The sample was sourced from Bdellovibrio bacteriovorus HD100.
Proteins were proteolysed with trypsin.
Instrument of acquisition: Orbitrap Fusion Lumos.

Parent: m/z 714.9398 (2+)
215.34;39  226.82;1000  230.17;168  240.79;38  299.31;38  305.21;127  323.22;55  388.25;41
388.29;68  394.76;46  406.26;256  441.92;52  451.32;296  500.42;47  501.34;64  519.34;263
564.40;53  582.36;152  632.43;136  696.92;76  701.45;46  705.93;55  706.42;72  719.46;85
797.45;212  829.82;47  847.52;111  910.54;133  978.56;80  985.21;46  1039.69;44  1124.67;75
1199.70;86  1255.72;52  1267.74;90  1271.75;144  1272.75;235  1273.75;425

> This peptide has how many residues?
It contains 7 residues.

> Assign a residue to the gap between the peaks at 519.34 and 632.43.
The residue mass of leucine or isoleucine (L/I) is 113.08, which matches the gap of 113.09.

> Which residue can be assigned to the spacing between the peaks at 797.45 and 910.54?
The distance between the peaks is 113.09, which fits the residue mass of leucine or isoleucine (L/I), 113.08.

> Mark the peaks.
  305.21 whole tag
  406.26 b1
  451.32 y1
  501.34 b2-H2O
  519.34 b2
  582.36 y2
  632.43 b3
  701.45 b4-H2O
  705.93 precursor-H2O++
  706.42 precursor-NH3++
  719.46 b4
  797.45 y4
  847.52 b5
  910.54 y5
  978.56 b6

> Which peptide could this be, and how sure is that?
[+304.2071]-TILSQMK[+304.2071] (99%)